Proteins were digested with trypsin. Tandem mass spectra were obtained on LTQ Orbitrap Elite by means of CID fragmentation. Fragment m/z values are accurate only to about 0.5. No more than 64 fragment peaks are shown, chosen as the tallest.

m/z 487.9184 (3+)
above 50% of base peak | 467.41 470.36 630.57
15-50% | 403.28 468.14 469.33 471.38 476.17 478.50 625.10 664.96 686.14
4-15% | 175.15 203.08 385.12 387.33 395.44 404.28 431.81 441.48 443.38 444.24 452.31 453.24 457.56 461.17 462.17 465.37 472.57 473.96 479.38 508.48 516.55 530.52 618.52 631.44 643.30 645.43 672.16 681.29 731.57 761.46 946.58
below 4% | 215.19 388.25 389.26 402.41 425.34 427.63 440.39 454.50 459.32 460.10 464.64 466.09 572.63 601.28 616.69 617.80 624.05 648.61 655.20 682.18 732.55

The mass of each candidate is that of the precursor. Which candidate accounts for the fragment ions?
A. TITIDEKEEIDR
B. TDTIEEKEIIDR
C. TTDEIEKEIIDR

Best fit: C
The b and y ions that match come to 9 for A, 10 for B and 13 for C.

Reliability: firm, 99%
Peak identities:
b2 203.08
y6++ 387.33
y3 403.28
y8++ 508.48
y10++ 630.57
y5 645.43
y11++ 681.29
b8 946.58